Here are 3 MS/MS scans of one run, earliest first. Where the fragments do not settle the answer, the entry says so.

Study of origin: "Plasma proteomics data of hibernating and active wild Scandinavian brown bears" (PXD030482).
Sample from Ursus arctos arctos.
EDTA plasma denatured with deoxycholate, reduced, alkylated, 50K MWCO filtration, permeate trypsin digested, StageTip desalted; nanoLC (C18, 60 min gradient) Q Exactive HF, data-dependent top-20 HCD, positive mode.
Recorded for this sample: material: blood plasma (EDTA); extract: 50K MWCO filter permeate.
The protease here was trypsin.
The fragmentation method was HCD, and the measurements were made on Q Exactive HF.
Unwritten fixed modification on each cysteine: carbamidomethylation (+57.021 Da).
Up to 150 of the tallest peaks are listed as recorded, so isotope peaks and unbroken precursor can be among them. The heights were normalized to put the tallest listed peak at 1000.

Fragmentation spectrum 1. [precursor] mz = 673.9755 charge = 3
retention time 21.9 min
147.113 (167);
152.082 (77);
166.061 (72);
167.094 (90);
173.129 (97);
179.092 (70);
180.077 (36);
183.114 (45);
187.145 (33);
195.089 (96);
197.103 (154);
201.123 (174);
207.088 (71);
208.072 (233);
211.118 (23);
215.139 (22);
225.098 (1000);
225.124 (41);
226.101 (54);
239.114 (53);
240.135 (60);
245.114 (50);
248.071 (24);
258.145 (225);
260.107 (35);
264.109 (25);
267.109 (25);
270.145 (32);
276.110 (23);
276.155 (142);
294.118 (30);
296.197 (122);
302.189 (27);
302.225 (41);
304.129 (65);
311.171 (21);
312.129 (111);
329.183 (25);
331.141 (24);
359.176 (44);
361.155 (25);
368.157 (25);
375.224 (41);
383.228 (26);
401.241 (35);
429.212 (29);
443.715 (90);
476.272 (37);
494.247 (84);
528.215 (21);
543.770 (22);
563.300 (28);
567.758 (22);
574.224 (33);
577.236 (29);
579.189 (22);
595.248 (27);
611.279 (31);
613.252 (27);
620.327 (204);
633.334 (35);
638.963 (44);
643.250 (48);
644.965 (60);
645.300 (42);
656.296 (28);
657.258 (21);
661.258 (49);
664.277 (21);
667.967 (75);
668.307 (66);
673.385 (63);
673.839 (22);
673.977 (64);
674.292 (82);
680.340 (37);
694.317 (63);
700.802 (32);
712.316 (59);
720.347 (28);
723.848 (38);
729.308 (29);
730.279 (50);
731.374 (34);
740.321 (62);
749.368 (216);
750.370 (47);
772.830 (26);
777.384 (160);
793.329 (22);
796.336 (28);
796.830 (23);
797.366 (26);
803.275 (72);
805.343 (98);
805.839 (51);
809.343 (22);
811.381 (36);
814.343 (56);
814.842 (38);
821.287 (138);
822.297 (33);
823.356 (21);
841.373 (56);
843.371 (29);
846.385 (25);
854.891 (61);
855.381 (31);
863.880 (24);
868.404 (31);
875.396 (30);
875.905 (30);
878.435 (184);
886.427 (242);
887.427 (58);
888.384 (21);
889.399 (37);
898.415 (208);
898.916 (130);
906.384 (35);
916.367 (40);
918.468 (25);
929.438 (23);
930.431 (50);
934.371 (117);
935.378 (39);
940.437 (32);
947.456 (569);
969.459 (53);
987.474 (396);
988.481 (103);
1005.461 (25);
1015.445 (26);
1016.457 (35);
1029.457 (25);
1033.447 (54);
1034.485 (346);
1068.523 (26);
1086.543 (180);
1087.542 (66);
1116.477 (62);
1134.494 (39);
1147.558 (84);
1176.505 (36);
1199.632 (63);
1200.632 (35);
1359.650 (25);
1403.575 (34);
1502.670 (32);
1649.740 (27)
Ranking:
1. SHSS[+27.9949]FSCLVTHEGSTVEK: 70%
2. SHSSFS[+27.9949]CLVTHEGSTVEK: 5%
These differ only in where the modification sits.
Fragment matches (top candidate): y1+ 147.113 | int. VT-CO 173.129 | int. VT-H2O 183.114 | a2+ 197.103 | int. VT 201.123 | b2-H2O+ 207.088 | int. TH-CO 211.118 | b2+ 225.098 | b2+ iso1 226.101 | int. TH 239.114 | int. SC 248.071 | y2-H2O+ 258.145 | int. HE 267.109 | y2+ 276.155 | b3-H2O+ 294.118 | b3+ 312.129 | int. SCL 361.155 | int. THE 368.157 | y3+ 375.224 | y8++ 443.715 | y4+ 476.272 | y9++ 494.247 | y10++ 543.770 | y5+ 563.300 | b5+ 574.224 | y6+ 620.327 | b6-H2O+ 643.250 | y17+++ 644.965 | y17+++ iso1 645.300 | b6+ 661.258 | precursor-H2O+++ 667.967 | precursor-H2O+++ iso1 668.307 | precursor+++ 673.977 | y12++ 680.340 | b12++ 700.802 | y13++ 723.848 | b13++ 729.308 | y7+ 749.368 | y7+ iso1 750.370 | b14++ 772.830 | b7-H2O+ 803.275 | b15-H2O++ 814.343 | b15-H2O++ iso1 814.842 | b7+ 821.287 | b7+ iso1 822.297 | b15++ 823.356 | y15-NH3++ 846.385 | y15++ 854.891 | b16-H2O++ 863.880 | y8-H2O+ 868.404 | y8+ 886.427 | y8+ iso1 887.427 | y16-H2O++ 889.399 | y16++ 898.415 | y16++ iso1 898.916 | a8+ 906.384 | b8-H2O+ 916.367 | b8+ 934.371 | b8+ iso1 935.378 | y9-H2O+ 969.459 | y9+ 987.474 | y9+ iso1 988.481 | b9-H2O+ 1015.445 | b9+ 1033.447 | y10-H2O+ 1068.523 | y10+ 1086.543 | y10+ iso1 1087.542 | b10-H2O+ 1116.477 | b10+ 1134.494 | y11+ 1199.632 | y11+ iso1 1200.632 | y12+ 1359.650

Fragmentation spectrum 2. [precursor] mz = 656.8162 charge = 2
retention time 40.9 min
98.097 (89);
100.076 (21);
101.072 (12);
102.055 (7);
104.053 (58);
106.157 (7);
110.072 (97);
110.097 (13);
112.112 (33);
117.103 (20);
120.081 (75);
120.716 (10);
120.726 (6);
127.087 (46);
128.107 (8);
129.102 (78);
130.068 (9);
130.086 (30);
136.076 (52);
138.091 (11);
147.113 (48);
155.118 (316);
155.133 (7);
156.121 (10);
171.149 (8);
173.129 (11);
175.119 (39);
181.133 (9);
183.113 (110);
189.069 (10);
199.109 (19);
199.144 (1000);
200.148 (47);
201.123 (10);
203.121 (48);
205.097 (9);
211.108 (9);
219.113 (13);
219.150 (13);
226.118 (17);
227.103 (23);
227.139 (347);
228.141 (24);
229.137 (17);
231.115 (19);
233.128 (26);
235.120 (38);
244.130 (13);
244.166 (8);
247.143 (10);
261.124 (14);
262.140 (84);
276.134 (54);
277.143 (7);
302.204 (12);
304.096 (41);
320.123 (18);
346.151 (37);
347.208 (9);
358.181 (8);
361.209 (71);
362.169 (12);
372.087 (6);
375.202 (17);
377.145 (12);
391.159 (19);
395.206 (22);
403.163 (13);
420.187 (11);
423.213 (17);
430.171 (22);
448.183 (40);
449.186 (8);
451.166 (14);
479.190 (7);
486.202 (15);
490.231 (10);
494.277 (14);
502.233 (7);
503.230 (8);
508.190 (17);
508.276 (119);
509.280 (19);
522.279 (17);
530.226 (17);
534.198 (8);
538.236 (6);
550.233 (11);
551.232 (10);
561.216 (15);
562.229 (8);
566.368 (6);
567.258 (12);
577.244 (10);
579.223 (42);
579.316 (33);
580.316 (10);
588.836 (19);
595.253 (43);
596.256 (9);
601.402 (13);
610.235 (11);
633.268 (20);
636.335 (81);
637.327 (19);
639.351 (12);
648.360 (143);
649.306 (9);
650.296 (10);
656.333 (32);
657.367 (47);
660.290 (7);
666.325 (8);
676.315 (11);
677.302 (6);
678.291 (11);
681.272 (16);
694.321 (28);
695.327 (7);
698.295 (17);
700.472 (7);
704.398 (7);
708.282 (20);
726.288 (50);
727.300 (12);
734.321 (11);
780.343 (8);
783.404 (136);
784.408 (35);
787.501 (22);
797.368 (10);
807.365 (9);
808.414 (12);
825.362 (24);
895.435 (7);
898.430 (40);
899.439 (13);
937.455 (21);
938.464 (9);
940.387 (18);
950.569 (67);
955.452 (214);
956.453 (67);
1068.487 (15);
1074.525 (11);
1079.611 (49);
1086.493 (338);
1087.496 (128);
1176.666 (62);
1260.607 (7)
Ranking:
1. [+26.0157]-TVMGDFGAFVDK: 75%
Fragment matches: a1+ 100.076 | imm. M 104.053 | imm. F 120.081 | y1-H2O+ 129.102 | y1-NH3+ 130.086 | y1+ 147.113 | int. MG 189.069 | a2+ 199.144 | a2+ iso1 200.148 | int. VM-CO 203.121 | int. FG 205.097 | int. AF 219.113 | int. FV-CO 219.150 | b2+ 227.139 | b2+ iso1 228.141 | int. VM 231.115 | y2-H2O+ 244.130 | int. FV 247.143 | y2+ 262.140 | int. FGA 276.134 | int. MGD 304.096 | int. GDF 320.123 | b3+ 358.181 | y3+ 361.209 | int. FVD 362.169 | int. GAFV 375.202 | int. GDFG 377.145 | int. DFGA 391.159 | int. VMGD 403.163 | int. MGDF 451.166 | a5+ 502.233 | y4+ 508.276 | y4+ iso1 509.280 | b5+ 530.226 | y5+ 579.316 | y5+ iso1 580.316 | y6+ 636.335 | a6+ 649.306 | b6+ 677.302 | b7+ 734.321 | y7+ 783.404 | y7+ iso1 784.408 | y8+ 898.430 | y8+ iso1 899.439 | y9+ 955.452 | y9+ iso1 956.453 | y10-H2O+ 1068.487 | y10+ 1086.493 | y10+ iso1 1087.496

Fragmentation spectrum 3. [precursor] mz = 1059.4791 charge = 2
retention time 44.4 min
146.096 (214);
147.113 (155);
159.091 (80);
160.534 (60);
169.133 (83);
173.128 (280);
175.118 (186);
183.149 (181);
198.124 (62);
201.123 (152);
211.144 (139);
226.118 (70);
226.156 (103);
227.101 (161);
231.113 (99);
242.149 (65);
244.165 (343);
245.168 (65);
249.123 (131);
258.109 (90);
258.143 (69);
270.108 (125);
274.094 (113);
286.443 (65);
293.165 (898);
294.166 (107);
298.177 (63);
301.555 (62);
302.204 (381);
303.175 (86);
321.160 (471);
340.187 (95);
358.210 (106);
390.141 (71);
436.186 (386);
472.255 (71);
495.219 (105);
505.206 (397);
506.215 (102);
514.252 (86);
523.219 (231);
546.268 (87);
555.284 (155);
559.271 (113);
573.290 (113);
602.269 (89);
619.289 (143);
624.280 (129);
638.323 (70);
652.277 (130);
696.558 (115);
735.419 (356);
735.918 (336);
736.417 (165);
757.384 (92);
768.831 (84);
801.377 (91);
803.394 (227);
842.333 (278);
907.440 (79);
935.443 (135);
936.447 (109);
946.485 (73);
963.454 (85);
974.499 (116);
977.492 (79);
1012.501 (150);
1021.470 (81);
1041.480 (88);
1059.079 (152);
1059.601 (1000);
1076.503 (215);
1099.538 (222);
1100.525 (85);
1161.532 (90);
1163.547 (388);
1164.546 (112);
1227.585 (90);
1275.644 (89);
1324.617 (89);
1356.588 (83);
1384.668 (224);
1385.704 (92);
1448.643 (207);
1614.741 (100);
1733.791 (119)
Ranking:
1. [+26.0157]-FFDSFGDLSSADAIM[+15.9949]NNPK: 90%
Fragment matches: a1+ 146.096 | y1+ 147.113 | int. LS-CO 173.128 | int. LS 201.123 | y2-H2O+ 226.156 | y2+ 244.165 | y2+ iso1 245.168 | int. ADA 258.109 | a2+ 293.165 | a2+ iso1 294.166 | b2+ 321.160 | y3+ 358.210 | b3+ 436.186 | y4+ 472.255 | a4+ 495.219 | b4-H2O+ 505.206 | b4+ 523.219 | y5-CH4SO+ 555.284 | y5+ 619.289 | b5-H2O+ 652.277 | b7+ 842.333 | y10-CH4SO+ 1012.501 | y10+ 1076.503 | y11-CH4SO+ 1099.538 | y11+ 1163.547 | y11+ iso1 1164.546 | y14-CH4SO+ 1384.668 | y17-CH4SO+ 1733.791